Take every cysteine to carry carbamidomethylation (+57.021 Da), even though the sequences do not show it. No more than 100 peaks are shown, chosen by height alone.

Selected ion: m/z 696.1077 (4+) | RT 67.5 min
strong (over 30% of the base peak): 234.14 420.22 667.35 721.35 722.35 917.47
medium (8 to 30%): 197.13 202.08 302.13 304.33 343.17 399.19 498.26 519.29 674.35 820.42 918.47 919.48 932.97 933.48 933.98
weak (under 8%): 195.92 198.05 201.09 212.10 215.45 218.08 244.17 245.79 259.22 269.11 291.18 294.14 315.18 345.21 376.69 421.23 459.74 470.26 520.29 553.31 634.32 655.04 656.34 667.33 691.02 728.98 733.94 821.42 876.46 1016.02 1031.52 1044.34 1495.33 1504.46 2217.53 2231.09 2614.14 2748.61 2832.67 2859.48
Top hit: DARPLNPNLRPAYQGSNPVSDVWSK
Estimated probability: 0.90
Chemical formula: C122H189N37O38; Calculated mass: 2780.3994 Da; Precursor mass error: +0.8 ppm; Backbone bonds with an ion: 11 of 24; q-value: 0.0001; Measured neutral mass: 2780.402 Da; Residues whose order the peaks leave open: D1-R3, P4-L5, P7-S16, S24-K25
Peak assignments: 197.13 int PV; 202.08 int SN; 212.10 b4-NH3 2+; 234.14 y2; 302.13 int VSD; 315.18 a3; 343.17 b3; 399.19 int PVSD; 420.22 y3; 421.23 y3 13C; 498.26 int PVSDV; 519.29 y4; 520.29 y4 13C; 553.31 b5; 634.32 y5; 667.35 b6; 721.35 y6; 722.35 y6 13C; 820.42 y7; 821.42 y7 13C; 917.47 y8; 918.47 y8 13C; 919.48 y8 13C2; 932.97 b17 2+; 933.48 b17 2+ 13C; 933.98 b17 2+ 13C2; 1031.52 y9

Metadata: Protein cleavage by trypsin. The measurements were made on Q Exactive.